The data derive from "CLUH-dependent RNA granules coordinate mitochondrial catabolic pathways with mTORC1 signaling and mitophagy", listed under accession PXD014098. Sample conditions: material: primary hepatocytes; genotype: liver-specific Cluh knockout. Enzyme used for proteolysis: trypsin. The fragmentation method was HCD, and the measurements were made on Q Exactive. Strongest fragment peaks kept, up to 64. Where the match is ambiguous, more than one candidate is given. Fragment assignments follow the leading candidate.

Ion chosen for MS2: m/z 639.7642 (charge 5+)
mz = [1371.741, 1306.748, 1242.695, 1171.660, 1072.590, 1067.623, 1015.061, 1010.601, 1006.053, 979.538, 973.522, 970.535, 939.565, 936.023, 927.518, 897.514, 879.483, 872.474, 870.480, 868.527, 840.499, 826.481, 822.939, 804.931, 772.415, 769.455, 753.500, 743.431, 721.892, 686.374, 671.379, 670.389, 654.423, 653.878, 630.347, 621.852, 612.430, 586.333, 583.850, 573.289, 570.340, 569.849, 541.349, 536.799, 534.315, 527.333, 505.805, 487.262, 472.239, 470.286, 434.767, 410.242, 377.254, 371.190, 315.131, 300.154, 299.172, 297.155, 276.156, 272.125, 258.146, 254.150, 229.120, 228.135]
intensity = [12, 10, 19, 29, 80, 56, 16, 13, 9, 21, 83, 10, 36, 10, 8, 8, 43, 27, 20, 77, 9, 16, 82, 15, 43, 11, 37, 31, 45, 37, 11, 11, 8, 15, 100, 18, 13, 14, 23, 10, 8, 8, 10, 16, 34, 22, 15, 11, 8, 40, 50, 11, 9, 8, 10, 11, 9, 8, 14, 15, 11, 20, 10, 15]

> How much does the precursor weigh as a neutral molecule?
Mass (neutral) 3193.785 Da, computed as (m/z − 1.00728) × 5.

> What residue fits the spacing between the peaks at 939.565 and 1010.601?
With a residue mass of 71.037, alanine (A) matches the gap of 71.036.

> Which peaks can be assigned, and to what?
y(2) +EK at 276.16, y(5) +PKE at 630.35, y(6) +I at 743.43, y(7) +E at 872.47, y(8) +T at 973.52, y(8)^2+ at 487.26, y(9) +V at 1072.59, y(9)^2+ at 536.80, y(10) +V at 1171.66, y(10)^2+ at 586.33, y(11) +A at 1242.70, y(11)^2+ at 621.85, y(12) +E at 1371.74, y(12)^2+ at 686.37, y(13)^2+ +A at 721.89, y(14)^2+ +T at 772.42, y(15)^2+ +T at 822.94, y(16)^2+ +L at 879.48, y(17)^2+ +L at 936.02, y(18)^2+ +S at 979.54, y(19)^2+ +A at 1015.06, b(5) at 527.33, b(7) +LL at 753.50, b(7)^2+ at 377.25, b(8) +D at 868.53, b(8)^2+ at 434.77, b(9) +A at 939.57, b(9)^2+ at 470.29, b(10) +A at 1010.60, b(10)^2+ at 505.81, b(11) +G at 1067.62, b(11)^2+ at 534.32, b(12)^2+ +V at 583.85, y(2)-18 at 258.15, y(16)-18^2+ at 870.48, y(17)-17^2+ at 927.52, y(18)-18^2+ at 970.54, y(19)-18^2+ at 1006.05, b(14)-18 at 1306.75, b(14)-18^2+ at 653.88, int AGV at 228.14, int LD at 229.12, int AEA at 272.13, int AAGV at 299.17, int LDA at 300.15, int DAAG at 315.13

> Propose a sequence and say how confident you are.
VVRTALLDAAGVASLLTTAEAVVTEIPKEEK, 99%

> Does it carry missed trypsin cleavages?
2 altogether: after R3 and K28.

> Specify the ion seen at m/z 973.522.
Ion: y(8). m/z: 973.522. Corresponds to the last 8 residues (TEIPKEEK), charge 1+.

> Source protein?
60 kDa heat shock protein, mitochondrial (Hspd1, P63038), residues 524 to 554.